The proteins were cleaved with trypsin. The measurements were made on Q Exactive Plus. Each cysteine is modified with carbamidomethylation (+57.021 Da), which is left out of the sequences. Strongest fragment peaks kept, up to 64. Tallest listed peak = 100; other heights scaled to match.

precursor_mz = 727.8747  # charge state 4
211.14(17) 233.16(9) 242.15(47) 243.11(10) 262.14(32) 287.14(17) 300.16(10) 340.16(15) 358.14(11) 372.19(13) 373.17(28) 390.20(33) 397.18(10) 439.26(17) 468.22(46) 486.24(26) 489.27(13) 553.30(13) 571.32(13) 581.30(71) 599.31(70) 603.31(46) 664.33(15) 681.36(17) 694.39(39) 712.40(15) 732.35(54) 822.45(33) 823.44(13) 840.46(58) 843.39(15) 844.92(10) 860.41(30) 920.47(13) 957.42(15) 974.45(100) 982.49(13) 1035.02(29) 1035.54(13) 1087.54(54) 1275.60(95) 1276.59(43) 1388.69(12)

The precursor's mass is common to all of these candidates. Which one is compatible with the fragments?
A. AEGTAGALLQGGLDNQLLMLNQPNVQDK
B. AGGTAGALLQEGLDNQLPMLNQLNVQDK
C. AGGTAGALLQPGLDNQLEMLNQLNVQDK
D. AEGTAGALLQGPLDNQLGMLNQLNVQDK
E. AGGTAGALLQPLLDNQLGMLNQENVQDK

Final answer: E, AGGTAGALLQPLLDNQLGMLNQENVQDK. Matched b and y ions by option: 4 for A, 10 for B, 10 for C, 4 for D and 16 for E.

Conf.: 99%
Annotated peaks: 211.14 = int PL; 242.15 = int LQ; 243.11 = int NQ; 262.14 = y2; 287.14 = b4; 340.16 = b5-H2O; 358.14 = int DNQ; 372.19 = y3-H2O; 373.17 = y3-NH3; 390.20 = y3; 397.18 = b6-H2O; 439.26 = int PLLD; 468.22 = b7-H2O; 486.24 = b7; 489.27 = y4; 553.30 = int PLLDN; 571.32 = a8; 581.30 = b8-H2O; 599.31 = b8; 603.31 = y5; 681.36 = int PLLDNQ; 694.39 = b9-H2O; 712.40 = b9; 732.35 = y6; 822.45 = b10-H2O; 823.44 = b10-NH3; 840.46 = b10; 843.39 = y7-NH3; 860.41 = y7; 920.47 = b11-NH3; 957.42 = y8-NH3; 974.45 = y8; 1035.02 = y18^2; 1087.54 = y9; 1275.60 = y11; 1388.69 = y12